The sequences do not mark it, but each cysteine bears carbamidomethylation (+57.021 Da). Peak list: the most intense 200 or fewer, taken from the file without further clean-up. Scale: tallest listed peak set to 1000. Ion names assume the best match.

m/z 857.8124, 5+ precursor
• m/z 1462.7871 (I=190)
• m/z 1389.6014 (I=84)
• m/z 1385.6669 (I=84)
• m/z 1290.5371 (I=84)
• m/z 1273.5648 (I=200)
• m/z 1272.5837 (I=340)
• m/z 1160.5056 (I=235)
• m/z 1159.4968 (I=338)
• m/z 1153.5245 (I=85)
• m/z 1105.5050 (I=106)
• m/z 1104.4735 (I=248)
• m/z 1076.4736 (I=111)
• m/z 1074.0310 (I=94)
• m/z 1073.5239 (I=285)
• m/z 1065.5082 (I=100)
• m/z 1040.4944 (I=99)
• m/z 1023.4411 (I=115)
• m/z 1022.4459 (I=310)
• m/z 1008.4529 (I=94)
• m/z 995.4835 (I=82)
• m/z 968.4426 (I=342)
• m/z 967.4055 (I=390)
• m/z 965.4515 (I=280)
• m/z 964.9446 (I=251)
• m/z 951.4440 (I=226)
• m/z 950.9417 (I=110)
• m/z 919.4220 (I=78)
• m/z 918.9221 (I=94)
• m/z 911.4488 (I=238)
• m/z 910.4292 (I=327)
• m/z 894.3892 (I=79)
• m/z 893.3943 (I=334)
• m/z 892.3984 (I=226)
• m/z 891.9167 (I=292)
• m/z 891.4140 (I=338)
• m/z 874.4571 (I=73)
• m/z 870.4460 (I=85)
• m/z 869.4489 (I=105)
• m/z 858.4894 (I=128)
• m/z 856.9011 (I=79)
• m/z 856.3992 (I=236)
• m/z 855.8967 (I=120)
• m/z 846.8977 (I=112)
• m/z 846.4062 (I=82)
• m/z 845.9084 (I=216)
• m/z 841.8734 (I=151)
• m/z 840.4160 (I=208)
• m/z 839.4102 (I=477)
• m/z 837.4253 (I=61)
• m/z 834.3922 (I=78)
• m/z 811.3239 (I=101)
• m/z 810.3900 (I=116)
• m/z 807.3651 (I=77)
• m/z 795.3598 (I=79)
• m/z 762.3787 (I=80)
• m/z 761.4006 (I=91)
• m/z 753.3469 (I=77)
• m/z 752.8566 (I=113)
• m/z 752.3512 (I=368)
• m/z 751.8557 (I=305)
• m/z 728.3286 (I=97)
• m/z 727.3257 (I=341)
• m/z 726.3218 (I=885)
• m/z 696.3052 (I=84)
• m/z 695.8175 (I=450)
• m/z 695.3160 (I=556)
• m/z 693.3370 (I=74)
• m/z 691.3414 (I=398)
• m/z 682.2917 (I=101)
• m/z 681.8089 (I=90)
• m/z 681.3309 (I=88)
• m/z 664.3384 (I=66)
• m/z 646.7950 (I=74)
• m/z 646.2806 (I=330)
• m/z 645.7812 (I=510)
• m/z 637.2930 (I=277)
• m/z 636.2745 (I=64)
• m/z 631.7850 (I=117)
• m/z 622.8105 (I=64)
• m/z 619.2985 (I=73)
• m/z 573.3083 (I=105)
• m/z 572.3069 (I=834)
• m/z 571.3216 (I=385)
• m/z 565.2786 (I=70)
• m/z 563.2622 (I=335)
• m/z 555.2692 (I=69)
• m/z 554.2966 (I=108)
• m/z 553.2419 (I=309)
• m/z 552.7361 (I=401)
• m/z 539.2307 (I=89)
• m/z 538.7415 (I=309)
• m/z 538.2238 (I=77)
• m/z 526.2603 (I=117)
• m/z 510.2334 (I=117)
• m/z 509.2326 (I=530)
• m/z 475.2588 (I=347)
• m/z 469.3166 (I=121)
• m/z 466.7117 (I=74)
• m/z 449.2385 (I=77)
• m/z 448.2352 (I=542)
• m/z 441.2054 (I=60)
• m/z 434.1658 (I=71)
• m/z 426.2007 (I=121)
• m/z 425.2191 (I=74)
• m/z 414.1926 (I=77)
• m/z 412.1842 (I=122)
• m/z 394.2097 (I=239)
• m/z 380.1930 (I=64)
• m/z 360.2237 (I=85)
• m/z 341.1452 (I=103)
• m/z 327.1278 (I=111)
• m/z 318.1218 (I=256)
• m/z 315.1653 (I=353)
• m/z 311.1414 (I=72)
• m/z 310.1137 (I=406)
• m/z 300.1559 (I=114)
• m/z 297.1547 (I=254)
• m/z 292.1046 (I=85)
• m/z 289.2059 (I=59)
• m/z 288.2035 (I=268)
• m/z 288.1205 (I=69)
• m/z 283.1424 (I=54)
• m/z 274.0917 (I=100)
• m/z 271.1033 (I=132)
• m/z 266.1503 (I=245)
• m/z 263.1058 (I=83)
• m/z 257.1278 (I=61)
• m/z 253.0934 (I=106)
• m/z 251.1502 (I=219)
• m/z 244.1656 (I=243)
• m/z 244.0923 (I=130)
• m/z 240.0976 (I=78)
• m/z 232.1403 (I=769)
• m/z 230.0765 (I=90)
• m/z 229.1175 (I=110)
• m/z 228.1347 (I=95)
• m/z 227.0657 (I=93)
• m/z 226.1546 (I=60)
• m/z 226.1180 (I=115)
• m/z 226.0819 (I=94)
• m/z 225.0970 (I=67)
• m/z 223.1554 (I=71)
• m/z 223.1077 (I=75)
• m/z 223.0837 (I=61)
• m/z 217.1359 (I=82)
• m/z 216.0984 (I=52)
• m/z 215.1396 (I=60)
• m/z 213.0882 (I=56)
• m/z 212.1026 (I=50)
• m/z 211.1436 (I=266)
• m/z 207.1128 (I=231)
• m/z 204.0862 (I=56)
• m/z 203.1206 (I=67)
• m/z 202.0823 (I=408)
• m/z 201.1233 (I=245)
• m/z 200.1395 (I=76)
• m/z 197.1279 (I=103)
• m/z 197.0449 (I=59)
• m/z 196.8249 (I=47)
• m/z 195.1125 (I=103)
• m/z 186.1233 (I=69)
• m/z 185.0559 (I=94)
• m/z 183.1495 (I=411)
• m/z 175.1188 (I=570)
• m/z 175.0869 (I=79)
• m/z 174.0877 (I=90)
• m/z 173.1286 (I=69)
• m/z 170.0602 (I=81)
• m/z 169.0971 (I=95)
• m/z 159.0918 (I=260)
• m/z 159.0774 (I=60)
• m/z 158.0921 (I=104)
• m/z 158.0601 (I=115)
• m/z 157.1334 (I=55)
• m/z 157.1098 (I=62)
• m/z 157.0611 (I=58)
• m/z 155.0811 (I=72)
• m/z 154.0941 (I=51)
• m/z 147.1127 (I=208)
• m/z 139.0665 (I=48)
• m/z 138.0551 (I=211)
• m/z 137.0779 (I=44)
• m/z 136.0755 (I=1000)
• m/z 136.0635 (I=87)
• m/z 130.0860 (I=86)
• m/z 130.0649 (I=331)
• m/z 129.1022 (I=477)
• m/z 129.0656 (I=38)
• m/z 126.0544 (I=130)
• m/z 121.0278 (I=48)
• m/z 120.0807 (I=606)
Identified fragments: 157.11 y1-H2O, 158.09 y1-NH3, 159.09 y4 3+, 174.09 y3 2+, 175.12 y1, 212.10 b4 2+, 232.14 y2, 266.15 PPA internal, 292.10 b3-H2O, 297.15 PAQ internal, 300.16 VEA internal, 310.11 b3, 341.15 DQP internal, 380.19 LHE internal, 394.21 PPAQ internal, 412.18 PAQD internal, 475.26 y4, 509.23 PPAQD internal, 510.23 a5, 538.22 b5, 539.23 b5 iso1, 552.74 b11 2+, 553.24 b11 2+ iso1, 637.29 PPAQDQ internal, 645.78 b12 2+, 646.28 b12 2+ iso1, 682.29 b7, 691.34 y6, 693.34 y12 2+, 695.32 b13 2+, 695.82 b13 2+ iso1, 751.86 b14 2+, 752.35 b14 2+ iso1, 752.86 b14 2+ iso2, 810.39 y14-NH3 2+, 811.32 b8, 845.91 y15-NH3 2+, 846.41 y15-NH3 2+ iso1, 893.39 y8, 910.43 y16-NH3 2+, 918.92 y16 2+, 919.42 y16 2+ iso1, 967.41 b10, 968.44 y17 2+, 1022.45 y9, 1023.44 y9 iso1, 1073.52 y19 2+, 1074.03 y19 2+ iso1, 1076.47 a11, 1104.47 b11, 1159.50 y10, 1160.51 y10 iso1, 1272.58 y11, 1290.54 b12, 1385.67 y12, 1389.60 b13
Putative peptide: DGHLDGSEVGHWVLPPAQDQPLVEANHLLHESDTDKDGR picked at isotope +1
P(correct): 90%
Alternative assignments: n/a
Modified residues: none
Intensity explained: 39%
Organism: Homo sapiens

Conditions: The sample was sourced from Homo sapiens. Conditions of this sample: strain: primary fibroblasts; material: cell pellet; genotype: wild type; time: 0 days of labeling; growth state: confluent quiescent. Digestion was done with trypsin. Note that fragmentation was by HCD.